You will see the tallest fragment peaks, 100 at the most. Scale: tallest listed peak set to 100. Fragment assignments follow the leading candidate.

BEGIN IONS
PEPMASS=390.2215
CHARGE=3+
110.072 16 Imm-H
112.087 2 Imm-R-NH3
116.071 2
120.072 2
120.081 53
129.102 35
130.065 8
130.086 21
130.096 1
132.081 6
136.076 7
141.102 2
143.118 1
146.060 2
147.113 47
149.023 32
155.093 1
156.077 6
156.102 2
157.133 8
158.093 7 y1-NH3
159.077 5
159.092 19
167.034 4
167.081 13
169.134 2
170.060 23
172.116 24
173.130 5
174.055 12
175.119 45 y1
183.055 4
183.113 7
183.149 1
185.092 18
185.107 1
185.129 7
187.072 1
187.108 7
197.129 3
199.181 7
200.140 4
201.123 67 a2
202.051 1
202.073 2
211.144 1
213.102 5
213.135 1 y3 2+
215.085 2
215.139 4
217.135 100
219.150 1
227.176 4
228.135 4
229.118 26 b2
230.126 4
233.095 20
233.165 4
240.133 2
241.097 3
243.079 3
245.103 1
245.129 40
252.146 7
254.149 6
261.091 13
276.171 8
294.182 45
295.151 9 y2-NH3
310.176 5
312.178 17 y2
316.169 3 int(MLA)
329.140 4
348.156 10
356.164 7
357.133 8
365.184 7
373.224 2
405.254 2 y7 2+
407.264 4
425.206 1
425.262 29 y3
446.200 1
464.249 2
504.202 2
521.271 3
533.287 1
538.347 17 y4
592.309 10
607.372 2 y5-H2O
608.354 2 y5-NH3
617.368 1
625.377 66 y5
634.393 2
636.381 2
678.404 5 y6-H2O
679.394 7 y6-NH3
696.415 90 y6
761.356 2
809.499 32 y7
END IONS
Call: VEMLASLLHR
Certainty: 99%
Other candidates: none
PTMs: none | Chemical formula: C51H89N15O14S | Calculated mass: 1167.6434 Da | Mass error: -0.6 ppm | Backbone bonds with an ion: 8 of 9

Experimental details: Species listed for the study: Spodoptera frugiperda and Trichoplusia ni. The protease used was trypsin. Fragment peaks have been charge-reduced to 1+ wherever their charge could be determined.